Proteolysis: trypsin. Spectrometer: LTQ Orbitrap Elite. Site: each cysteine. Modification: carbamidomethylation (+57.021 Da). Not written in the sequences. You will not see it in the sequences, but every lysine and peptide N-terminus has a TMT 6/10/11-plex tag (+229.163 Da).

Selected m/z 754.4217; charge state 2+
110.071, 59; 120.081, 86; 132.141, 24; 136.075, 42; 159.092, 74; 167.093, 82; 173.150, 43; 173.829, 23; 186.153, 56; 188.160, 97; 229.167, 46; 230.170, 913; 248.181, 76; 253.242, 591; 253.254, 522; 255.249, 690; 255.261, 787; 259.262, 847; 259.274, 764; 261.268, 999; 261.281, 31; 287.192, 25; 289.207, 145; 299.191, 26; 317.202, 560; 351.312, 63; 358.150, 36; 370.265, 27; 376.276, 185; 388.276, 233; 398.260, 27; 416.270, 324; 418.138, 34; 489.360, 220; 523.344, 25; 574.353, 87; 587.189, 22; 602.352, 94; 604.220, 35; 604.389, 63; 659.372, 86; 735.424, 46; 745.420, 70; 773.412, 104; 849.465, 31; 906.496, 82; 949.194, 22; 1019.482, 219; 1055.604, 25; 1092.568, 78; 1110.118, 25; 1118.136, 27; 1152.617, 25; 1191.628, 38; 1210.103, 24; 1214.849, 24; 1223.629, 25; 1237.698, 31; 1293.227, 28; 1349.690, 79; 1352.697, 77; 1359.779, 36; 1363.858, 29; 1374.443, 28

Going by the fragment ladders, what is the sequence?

Precursor record: m/z 754.4217 | charge 2+ | neutral mass 1506.829 Da.

y ions, from the C-terminus, starting at water plus a proton (19.018):
y1 376.276: +357.258 = K(+229.16)
y2 489.360: +113.084 = L/I
y3 604.389: +115.029 = D
y4 735.424: +131.035 = M
y5 849.465: +114.041 = N
y6 906.496: +57.031 = G
y7 1092.568: +186.072 = W
y8 1191.628: +99.060 = V
From: last y ion; to: whole peptide (MH+); difference: 316.21 = S with the terminal +229.16

b ions in order from the N-terminus, measured from a proton (1.007):
b1 317.202: +316.195 = S with the terminal +229.16
b2 416.270: +99.068 = V
b3 602.352: +186.082 = W
b4 659.372: +57.020 = G
b5 773.412: +114.040 = N
b7 1019.482: +246.070 = a gap that fits D + M (order open)
MH+ less water exceeds the last b ion by 470.34, corresponding to a gap that fits K(+229.16) + L/I (order open)

This spectrum was matched to SVWGNMDLK, which has a computed mass of 1506.827 Da. Telling L from I takes more than these masses.

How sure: 99%
Explained peaks: immonium W at 159.092; whole tag at 230.170; a1 at 289.207; b1 at 317.202; WGN internal at 358.150; y1 at 376.276; a2 at 388.276; b2-H2O at 398.260; b2 at 416.270; GNMD internal at 418.138; y2 at 489.360; a3 at 574.353; b3 at 602.352; y3 at 604.389; b4 at 659.372; y4 at 735.424; precursor-H2O²⁺ at 745.420; b5 at 773.412; y5 at 849.465; y6 at 906.496; b7 at 1019.482; y7 at 1092.568; y8 at 1191.628